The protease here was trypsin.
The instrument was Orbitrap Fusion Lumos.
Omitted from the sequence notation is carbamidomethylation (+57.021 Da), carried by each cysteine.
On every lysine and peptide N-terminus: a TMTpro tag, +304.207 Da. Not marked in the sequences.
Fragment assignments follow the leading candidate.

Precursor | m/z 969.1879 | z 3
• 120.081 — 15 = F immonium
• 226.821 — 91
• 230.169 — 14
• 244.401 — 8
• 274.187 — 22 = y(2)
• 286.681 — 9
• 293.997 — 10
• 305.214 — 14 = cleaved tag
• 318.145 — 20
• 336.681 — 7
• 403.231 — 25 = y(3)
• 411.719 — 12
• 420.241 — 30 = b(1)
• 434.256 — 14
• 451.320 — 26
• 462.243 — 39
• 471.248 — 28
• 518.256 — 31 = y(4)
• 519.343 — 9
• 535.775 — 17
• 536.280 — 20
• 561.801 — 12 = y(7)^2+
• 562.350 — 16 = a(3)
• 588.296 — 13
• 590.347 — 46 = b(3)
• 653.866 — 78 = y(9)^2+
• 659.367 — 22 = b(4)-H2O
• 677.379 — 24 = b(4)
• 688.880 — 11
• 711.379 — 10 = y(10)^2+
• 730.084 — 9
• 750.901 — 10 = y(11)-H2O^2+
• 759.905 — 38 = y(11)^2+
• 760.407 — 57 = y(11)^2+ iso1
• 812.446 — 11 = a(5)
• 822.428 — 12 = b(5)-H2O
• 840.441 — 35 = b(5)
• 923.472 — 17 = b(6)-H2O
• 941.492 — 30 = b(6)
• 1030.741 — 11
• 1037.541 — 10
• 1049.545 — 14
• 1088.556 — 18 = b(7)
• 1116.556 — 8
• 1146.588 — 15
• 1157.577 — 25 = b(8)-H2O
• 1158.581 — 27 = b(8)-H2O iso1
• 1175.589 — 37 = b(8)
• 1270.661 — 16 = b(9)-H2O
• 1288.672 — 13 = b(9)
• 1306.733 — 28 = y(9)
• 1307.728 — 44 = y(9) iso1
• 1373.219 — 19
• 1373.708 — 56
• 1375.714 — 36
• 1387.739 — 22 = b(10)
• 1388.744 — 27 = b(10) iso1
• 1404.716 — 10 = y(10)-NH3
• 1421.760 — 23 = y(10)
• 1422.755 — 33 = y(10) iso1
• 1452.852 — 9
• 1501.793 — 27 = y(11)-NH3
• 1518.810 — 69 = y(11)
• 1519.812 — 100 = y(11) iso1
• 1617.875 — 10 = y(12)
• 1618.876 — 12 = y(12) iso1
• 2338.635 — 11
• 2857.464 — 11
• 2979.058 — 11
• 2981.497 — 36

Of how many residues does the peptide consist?
It has 21 residues.

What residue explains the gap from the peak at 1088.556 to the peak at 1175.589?
Gap: 87.033 | Match: serine (S) | Residue mass: 87.032

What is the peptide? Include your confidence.
  DGISYTFSIVPN[Deamidated]ALGKDDEVR, 0.99

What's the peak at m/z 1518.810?
The ion observed at m/z 1518.810 is y(11). It represents the last 11 residues (PNALGKDDEVR), charge 1+.

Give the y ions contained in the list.
y2, y3, y4, y7, y9, y10, y11 and y12.

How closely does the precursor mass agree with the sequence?
With a calculated m/z of 969.1861, the error comes to +1.8 ppm.

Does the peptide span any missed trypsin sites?
The peptide has 1, after K16.